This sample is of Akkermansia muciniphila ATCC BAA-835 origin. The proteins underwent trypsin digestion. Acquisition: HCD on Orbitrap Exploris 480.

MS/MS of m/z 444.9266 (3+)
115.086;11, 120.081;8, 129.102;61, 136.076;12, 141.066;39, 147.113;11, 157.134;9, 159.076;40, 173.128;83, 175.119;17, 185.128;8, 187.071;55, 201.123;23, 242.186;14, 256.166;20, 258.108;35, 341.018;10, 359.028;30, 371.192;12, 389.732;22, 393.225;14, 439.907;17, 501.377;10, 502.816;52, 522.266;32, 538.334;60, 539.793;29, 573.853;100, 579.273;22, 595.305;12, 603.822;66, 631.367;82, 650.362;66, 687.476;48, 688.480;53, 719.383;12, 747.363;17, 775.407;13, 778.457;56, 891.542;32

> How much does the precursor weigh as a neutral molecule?
Neutral mass = 3 × (m/z − 1.00728) = 1331.758 Da.

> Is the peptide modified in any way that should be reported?
Negative.

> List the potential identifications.
#1 ADAALLKKEFAR: 0.99

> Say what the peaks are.
175.119 (y1 +R) | 393.225 (y3 +FA) | 522.266 (y4 +E) | 650.362 (y5 +K) | 778.457 (y6 +K) | 389.732 (y6²⁺) | 891.542 (y7 +L) | 502.816 (y8²⁺ +L) | 538.334 (y9²⁺ +A) | 573.853 (y10²⁺ +A) | 631.367 (y11²⁺ +D) | 187.071 (b2 +AD) | 258.108 (b3 +A) | 159.076 (a2) | 157.134 (int AL-CO) | 185.128 (int AL) | 242.186 (int LK) | 256.166 (int AAL) | 371.192 (int DAAL) | 120.081 (imm F)

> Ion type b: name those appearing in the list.
b2 and b3.